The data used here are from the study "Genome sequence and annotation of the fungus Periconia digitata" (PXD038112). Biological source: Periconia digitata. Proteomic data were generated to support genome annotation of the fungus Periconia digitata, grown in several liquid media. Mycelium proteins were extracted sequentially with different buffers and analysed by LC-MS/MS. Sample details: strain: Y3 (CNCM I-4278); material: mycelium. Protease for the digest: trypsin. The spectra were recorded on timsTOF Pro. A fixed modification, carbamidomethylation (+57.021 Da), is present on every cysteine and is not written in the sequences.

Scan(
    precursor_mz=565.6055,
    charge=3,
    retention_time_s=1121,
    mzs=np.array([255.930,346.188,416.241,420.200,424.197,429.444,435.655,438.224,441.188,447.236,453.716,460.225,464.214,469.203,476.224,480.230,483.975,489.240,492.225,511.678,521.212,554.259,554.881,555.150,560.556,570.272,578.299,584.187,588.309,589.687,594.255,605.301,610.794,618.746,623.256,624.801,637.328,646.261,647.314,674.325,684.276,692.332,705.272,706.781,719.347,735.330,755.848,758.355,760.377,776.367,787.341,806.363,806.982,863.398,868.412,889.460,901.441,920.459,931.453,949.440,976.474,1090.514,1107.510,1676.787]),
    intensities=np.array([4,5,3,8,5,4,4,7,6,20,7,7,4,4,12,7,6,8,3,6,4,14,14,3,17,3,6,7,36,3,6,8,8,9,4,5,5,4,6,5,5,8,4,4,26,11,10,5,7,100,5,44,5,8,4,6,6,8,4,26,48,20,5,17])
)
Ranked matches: {"LAGPHESNIGMLENGR": "confident"}
PTMs: none
Chemical formula: C70H115N23O24S
Calculated mass: 1693.8206 Da
Share of listed intensity explained: 54%
Cleavages seen: 9 of 15
Identified fragments: 346.188 = y3, 460.225 = b9^2, 480.230 = b10-17^2, 554.259 = b11^2, 588.309 = y5, 605.301 = b6, 610.794 = b12^2, 674.325 = b7-18, 692.332 = b7, 719.347 = y6, 755.848 = y14^2, 758.355 = y7-18, 776.367 = y7, 806.363 = b8, 889.460 = y8, 901.441 = b9-18, 976.474 = b10, 1090.514 = y10, 1107.510 = b11